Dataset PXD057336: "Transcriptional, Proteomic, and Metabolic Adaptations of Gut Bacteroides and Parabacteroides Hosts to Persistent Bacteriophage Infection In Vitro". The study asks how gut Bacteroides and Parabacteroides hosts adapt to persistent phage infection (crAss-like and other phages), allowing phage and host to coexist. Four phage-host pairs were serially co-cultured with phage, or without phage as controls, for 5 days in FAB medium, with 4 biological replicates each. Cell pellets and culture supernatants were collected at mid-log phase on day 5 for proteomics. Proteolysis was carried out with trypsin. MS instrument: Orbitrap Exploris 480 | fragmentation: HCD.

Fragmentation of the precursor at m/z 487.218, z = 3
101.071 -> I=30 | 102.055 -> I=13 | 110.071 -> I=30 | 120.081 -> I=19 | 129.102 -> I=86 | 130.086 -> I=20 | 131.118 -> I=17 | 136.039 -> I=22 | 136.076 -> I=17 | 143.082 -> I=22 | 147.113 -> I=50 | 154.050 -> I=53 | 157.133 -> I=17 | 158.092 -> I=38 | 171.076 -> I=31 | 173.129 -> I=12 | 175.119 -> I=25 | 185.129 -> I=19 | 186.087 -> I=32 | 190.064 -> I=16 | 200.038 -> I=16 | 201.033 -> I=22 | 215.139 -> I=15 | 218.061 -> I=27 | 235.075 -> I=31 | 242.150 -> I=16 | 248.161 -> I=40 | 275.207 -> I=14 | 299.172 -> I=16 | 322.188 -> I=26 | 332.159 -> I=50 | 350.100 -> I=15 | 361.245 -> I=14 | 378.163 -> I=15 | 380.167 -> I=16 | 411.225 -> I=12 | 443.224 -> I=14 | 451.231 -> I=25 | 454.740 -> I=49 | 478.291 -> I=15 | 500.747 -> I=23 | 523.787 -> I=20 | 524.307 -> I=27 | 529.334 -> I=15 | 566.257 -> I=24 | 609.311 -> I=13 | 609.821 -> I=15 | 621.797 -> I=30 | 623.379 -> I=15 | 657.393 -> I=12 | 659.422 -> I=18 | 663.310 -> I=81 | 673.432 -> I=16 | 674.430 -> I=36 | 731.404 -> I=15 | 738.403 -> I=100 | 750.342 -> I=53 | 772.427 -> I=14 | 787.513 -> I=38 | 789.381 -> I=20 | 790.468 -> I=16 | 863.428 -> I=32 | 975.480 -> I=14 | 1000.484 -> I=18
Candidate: GC(+57.02)NQHLSPDEFR
Estimated confidence: near certain, 99%
Other possibilities: nothing close
Modified residues: carbamidomethylation on C2; Chemical formula: C60H90N20O21S; Bond coverage: 9 of 11; Observed mass: 1458.632 Da; Cleavage: one end was not made by the enzyme; Residues whose order the peaks leave open: G1-C2, N3-Q4
Assignments: 101.071 is Q immonium, 102.055 is E immonium, 110.071 is H immonium, 120.081 is F immonium, 158.092 is y_1-NH3, 175.119 is y_1, 190.064 is a_2, 218.061 is b_2, 322.188 is y_2, 332.159 is y_5++, 380.167 is internal NQH, 451.231 is y_3, 500.747 is y_8++, 566.257 is y_4, 621.797 is y_10++, 663.310 is y_5, 750.342 is y_6, 863.428 is y_7, 1000.484 is y_8